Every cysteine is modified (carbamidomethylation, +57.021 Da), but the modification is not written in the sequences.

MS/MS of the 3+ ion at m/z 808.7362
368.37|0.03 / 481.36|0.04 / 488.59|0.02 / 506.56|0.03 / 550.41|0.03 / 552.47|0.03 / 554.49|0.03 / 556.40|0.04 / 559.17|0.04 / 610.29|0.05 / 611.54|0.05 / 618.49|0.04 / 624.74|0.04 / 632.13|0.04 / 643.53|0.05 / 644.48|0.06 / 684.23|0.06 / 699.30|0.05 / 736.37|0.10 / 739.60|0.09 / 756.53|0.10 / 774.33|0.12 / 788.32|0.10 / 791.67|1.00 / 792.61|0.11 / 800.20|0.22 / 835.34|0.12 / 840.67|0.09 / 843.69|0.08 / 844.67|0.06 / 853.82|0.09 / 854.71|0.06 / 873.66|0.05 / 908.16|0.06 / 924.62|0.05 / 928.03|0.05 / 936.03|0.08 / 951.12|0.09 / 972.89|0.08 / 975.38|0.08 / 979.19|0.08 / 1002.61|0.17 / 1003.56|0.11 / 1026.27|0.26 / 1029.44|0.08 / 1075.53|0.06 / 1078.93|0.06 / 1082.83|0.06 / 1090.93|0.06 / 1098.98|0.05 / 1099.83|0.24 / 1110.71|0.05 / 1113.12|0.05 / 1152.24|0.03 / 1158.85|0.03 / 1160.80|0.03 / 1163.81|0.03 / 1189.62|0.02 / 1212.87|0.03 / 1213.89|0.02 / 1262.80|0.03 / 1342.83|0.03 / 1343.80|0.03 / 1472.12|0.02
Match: LSPEEAESPGITMEITEELVNK[Label:13C(6)15N(2)], very strong
Mods: a heavy SILAC label on K22
Molecular formula: C97[13C]6H170N22[15N]2O40S
Monoisotopic mass: 2423.1869 Da
Precursor error: -0.0 ppm
Share of listed intensity explained: 38%
Bonds covered: 11 of 21
From protein: NADH-dependent flavin oxidoreductase (NWMN_0826, A0A0H3KBS1)
Residues: 228-249
Species: Staphylococcus aureus
Order not shown by the fragments: L1-E5, A6-E7, P9-I11, T12-M13, V20-K22
Explained peaks: y3 at 368.37; y6 at 739.60; y7 at 840.67; y9 at 1082.83; y14^2 at 791.67; y15^2 at 835.34; b5 at 556.40; b7 at 756.53; b11 at 1110.71; b13 at 1342.83; b14^2 at 736.37; b17^2 at 908.16; b18^2 at 972.89; b19^2 at 1029.44; b16^2 or b8 at 843.69

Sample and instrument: This sample is of Staphylococcus aureus subsp. aureus str. Newman origin. The sample: strain: Newman; material: cells; medium: chemically defined medium without methionine; treatment: methionine addition after methionine deprivation; dose: 10 mM methionine. The proteins had been digested by trypsin. Low-resolution MS/MS; allow 0.5 m/z on fragment masses.